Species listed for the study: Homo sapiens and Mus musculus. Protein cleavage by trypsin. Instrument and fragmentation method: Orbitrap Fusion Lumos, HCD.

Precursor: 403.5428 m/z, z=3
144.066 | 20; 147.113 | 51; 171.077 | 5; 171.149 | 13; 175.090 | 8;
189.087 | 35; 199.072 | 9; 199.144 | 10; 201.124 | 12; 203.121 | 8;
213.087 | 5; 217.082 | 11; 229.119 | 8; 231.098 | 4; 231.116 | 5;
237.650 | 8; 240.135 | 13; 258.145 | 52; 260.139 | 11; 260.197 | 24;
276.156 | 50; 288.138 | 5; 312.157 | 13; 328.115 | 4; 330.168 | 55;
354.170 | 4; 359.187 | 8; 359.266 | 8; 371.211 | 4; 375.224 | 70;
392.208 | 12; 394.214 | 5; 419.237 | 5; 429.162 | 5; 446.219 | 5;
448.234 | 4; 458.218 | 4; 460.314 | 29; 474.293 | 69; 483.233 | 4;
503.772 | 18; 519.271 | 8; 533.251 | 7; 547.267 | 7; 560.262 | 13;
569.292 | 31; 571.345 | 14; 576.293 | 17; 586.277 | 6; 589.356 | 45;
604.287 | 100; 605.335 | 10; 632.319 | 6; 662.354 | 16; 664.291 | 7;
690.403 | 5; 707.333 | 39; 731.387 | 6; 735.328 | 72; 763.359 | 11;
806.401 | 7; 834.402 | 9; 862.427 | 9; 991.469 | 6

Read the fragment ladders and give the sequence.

The precursor's neutral mass is 1207.607 Da, given m/z 403.5428 and charge 3+.

From the C-terminus, the y series, with water plus one proton (19.018) as its origin:
y1 147.113: +128.095 = K
y2 276.156: +129.043 = E
y3 375.224: +99.068 = V
y4 474.293: +99.069 = V
y5 605.335: +131.042 = M
y6 662.354: +57.019 = G
Last y ion to MH+: 546.26 = an unassigned stretch

b series, read from the N-terminus, beginning at a proton (1.007):
b ion 359.187: +358.180 = an unassigned stretch
b ion 446.219: +87.032 = S
b ion 547.267: +101.048 = T
b ion 604.287: +57.020 = G
b ion 735.328: +131.041 = M
b ion 834.402: +99.074 = V
The whole peptide (MH+ - H2O) lies 356.20 above the last b ion, matching an unassigned stretch

The steps fix <gap 358.180>STGMVVEK, where a mass stands for residues that they leave open.

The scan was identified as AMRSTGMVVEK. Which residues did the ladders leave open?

- AMR: calculated 358.179, observed 358.180
The peptide's calculated mass is 1207.605 Da.

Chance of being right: 99%
Assignments: y1 = 147.113, int ST-H2O = 171.077, int VV-CO = 171.149, a2 = 175.090, int ST = 189.087, int VV = 199.144, int VE-CO = 201.124, int MV-CO = 203.121, int VE = 229.119, int MV = 231.116, y4++ = 237.650, y2-H2O = 258.145, y2 = 276.156, int GMV = 288.138, b3 = 359.187, y3 = 375.224, b4 = 446.219, y4 = 474.293, y9++ = 503.772, a5 = 519.271, b5 = 547.267, y10++ = 569.292, a6 = 576.293, b6-H2O = 586.277, b6 = 604.287, y5 = 605.335, y6 = 662.354, a7 = 707.333, b7 = 735.328, a8 = 806.401, b8 = 834.402
Looks chimeric with: DTETVLK (2+), giving b2 = 217.082, y2 = 260.197, y3 = 359.266, y4 = 460.314, y5 = 589.356, y6 = 690.403